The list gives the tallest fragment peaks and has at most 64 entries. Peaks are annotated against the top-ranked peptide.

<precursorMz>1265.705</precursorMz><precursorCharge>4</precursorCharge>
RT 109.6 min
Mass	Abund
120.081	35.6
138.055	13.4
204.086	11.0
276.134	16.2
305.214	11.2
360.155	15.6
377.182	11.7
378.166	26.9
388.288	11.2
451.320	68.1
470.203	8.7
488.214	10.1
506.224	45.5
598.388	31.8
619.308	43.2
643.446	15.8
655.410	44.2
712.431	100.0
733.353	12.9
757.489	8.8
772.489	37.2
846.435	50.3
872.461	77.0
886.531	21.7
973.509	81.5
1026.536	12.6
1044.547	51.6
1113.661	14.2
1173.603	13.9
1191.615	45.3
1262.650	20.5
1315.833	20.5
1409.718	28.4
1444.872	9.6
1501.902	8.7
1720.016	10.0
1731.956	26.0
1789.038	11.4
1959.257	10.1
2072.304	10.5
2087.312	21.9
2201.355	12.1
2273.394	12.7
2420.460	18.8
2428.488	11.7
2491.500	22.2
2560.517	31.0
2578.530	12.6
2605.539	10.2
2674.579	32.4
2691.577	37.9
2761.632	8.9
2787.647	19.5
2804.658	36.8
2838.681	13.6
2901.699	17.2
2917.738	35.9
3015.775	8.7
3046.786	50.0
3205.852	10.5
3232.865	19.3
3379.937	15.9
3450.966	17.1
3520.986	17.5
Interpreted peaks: y1 +K[TMTpro] = 451.32, y2 +F = 598.39, y3 +G = 655.41, y4 +G = 712.43, y5 +C[Carbamidomethyl] = 872.46, y6 +T = 973.51, y7 +A = 1044.55, y8 +F = 1191.62, y9 +A = 1262.65, y10 +F = 1409.72, b3 +[Acetyl]-STF = 378.17, b4 +Q = 506.22, b5 +I = 619.31, b6 +N = 733.35, b7 +L = 846.44, b12 = 1731.96, b18 = 2691.58, b19 +I = 2804.66, b20 +L = 2917.74, b21 +E = 3046.79, b22 +W = 3232.87, b23 +F = 3379.94, b24 +A = 3450.97, y7-H2O = 1026.54, y8-H2O = 1173.60, b3-H2O = 360.16, b4-H2O = 488.21, b19-NH3 = 2787.65, b25-NH3 = 3520.99, int(FQ) = 276.13, int(TFQ) = 377.18, int(PLK[TMTpro]) = 643.45, int(NPLK[TMTpro]) = 757.49, int(PLK[TMTpro]E) = 772.49, immonium F = 120.08, intact tag = 305.21
Best candidate: [Acetyl]-STFQINLNPLK[TMTpro]EPLGFIK[TMTpro]ILEWFASIFAFATC[Carbamidomethyl]GGFK[TMTpro] 99%
Molecular formula: C224[13C]21H371N47[15N]6O59S
Theoretical neutral mass: 5058.7907 Da
Bond coverage: 23 of 35
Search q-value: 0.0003
Stretches of unproven order: S1-F3, N8-E12, P13-K18, S25-I26

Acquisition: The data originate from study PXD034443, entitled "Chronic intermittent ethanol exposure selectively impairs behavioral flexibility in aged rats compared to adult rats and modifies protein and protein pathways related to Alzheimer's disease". Origin (species): Rattus norvegicus. Conditions of this sample: material: hippocampus; time: aged (70 weeks old at start); tmt mix: ethanol gavage and water gavage rats; fraction: 21. Proteins were proteolysed with trypsin. The instrument used was Q Exactive HF.